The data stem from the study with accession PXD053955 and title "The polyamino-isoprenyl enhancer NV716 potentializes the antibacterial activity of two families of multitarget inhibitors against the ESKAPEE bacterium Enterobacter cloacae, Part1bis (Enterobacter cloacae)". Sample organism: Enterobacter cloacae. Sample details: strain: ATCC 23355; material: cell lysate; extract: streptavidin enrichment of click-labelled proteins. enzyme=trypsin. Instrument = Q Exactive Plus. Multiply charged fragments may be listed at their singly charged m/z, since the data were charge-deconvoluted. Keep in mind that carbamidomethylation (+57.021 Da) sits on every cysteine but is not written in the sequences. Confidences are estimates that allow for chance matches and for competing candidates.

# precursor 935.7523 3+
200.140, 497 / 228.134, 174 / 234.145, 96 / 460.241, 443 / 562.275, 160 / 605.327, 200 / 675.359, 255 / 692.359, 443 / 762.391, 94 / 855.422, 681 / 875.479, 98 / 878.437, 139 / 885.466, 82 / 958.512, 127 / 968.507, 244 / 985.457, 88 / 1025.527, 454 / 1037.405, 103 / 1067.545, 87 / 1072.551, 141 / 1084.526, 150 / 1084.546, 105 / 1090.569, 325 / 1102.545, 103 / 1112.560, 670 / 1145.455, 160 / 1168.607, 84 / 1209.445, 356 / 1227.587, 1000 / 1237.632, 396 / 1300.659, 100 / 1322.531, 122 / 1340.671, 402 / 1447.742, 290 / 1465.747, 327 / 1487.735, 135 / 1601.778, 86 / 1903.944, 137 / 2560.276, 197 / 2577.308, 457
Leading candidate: GLK[Carbamyl]DTSEQTVYAFLGDGEM[Oxidation]DEPESK, outside chance
Measured neutral mass: 2804.235 Da
Peak annotations: {"234.145": "y2", "460.241": "y4", "985.457": "b9-H2O", "1037.405": "y9", "1084.526": "b10-H2O", "1102.545": "b10", "1145.455": "y11-CH4SO", "1209.445": "y11", "1322.531": "y12"}